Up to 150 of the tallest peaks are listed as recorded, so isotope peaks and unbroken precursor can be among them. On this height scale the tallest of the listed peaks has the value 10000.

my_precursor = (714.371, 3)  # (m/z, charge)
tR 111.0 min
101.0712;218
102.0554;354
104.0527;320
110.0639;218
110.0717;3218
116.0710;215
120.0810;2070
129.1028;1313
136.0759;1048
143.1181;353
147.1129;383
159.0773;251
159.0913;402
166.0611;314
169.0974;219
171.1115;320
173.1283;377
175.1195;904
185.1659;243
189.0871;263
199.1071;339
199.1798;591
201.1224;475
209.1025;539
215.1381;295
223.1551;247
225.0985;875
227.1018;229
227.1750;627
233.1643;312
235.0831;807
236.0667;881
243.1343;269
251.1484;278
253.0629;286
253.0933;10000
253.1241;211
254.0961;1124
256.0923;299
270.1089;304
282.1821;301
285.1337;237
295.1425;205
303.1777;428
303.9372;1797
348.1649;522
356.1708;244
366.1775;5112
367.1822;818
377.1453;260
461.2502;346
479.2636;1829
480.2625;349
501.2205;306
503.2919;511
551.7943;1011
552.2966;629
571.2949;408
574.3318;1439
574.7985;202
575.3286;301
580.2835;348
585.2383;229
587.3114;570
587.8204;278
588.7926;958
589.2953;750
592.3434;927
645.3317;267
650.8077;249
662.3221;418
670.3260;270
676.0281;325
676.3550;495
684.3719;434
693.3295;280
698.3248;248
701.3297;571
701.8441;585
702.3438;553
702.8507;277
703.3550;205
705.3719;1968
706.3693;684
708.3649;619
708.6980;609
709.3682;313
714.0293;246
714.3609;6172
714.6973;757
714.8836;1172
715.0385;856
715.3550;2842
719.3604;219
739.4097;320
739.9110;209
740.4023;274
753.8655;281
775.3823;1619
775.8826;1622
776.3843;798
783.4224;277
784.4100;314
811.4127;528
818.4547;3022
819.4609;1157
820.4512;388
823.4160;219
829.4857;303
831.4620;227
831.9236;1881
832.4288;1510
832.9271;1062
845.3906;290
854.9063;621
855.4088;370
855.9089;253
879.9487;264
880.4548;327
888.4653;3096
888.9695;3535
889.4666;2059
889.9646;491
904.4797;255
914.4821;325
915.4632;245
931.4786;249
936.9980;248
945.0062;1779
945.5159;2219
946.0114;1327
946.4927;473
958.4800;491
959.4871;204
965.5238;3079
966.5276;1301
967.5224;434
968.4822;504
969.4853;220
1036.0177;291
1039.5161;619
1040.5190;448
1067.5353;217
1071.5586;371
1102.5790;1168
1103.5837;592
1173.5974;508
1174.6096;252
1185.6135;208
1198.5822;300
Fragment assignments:
| m/z | ion |
|---|---|
| 253.0933 | b(2) |
| 366.1775 | b(3) |
| 888.9695 | y(16)++ iso1 |
| 110.0717 | imm(H) |
| 888.4653 | y(16)++ |
| 965.5238 | y(9) |
| 818.4547 | y(8) |
| 945.5159 | y(17)++ iso1 |
| 120.0810 | imm(F) |
| 889.4666 | y(16)++ iso2 |
| 705.3719 | y(7) |
| 831.9236 | y(15)++ |
| 479.2636 | b(4) |
| 945.0062 | y(17)++ |
| 775.8826 | y(14)++ iso1 |
| 775.3823 | y(14)++ |
| 832.4288 | y(15)++ iso1 |
| 574.3318 | y(6) |
| 946.0114 | y(17)++ iso2 |
| 966.5276 | y(9) iso1 |
| 1102.5790 | y(10) |
| 819.4609 | y(8) iso1 |
| 254.0961 | b(2) iso1 |
| 832.9271 | y(15)++ iso2 |
| 551.7943 | y(10)++ |
| 588.7926 | b(10)++ |
| 592.3434 | b(5) |
| 175.1195 | y(1) |
| 225.0985 | a(2) |
| 367.1822 | b(3) iso1 |
| 235.0831 | b(2)-H2O |
| 776.3843 | y(14)++ iso2 |
| 589.2953 | b(10)++ iso1 |
| 706.3693 | y(7) iso1 |
| 552.2966 | y(10)++ iso1 |
| 227.1750 | int(IL) |
| 854.9063 | b(15)-NH3++ |
| 708.3649 | p-H2O+++ |
| 1039.5161 | b(9) |
| 708.6980 | p-H2O+++ iso1 |
| 1103.5837 | y(10) iso1 |
| 199.1798 | int(IL-CO) |
| 701.8441 | y(13)++ |
| 587.3114 | y(11)++ |
| 702.3438 | y(13)++ iso1 |
| 209.1025 | int(AH) |
| 348.1649 | b(3)-H2O |
| 503.2919 | y(5) |
| 968.4822 | b(8) |
| 889.9646 | y(16)++ iso3 |
| 201.1224 | int(SL) |
| 1040.5190 | b(9) iso1 |
| 967.5224 | y(9) iso2 |
| 303.1777 | y(3) |
| 662.3221 | b(11)++ |
| 173.1283 | int(SL-CO) |
| 855.4088 | b(15)-NH3++ iso1 |
| 143.1181 | int(LG-CO) |
| 480.2625 | b(4) iso1 |
| 580.2835 | b(10)-NH3++ |
| 461.2502 | b(4)-H2O |
| 880.4548 | y(16)-NH3++ iso1 |
| 676.0281 | y(18)+++ |
| 104.0527 | imm(M) |
| 171.1115 | int(LG) |
| 739.4097 | b(6) |
| 693.3295 | y(13)-NH3++ |
| 251.1484 | int(HI) |
| 702.8507 | y(13)++ iso2 |
| 879.9487 | y(16)-NH3++ |
| 377.1453 | int(FND) |
| 855.9089 | b(15)-NH3++ iso2 |
| 159.0773 | int(AS) |
| 223.1551 | int(HI-CO) |
| 356.1708 | int(AHF) |
| 285.1337 | int(HF) |
| 969.4853 | b(8) iso1 |
| 823.4160 | y(15)-NH3++ |
| 703.3550 | y(13)++ iso3 |
Likeliest peptide: DHILLFNDAHFLMASLGAR
Reliability: very high, 99%
Mods: none
Formula: C97H149N27O26S
Measured neutral mass: 2140.091 Da

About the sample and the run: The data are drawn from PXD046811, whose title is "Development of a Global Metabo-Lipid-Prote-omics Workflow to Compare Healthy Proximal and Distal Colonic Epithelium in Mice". The origin of the sample is Mus musculus. Recorded for this sample: genotype: wild type; health: healthy. Proteins were cut into peptides with trypsin. The instrument in this experiment was Q Exactive HF-X; ions were fragmented by HCD.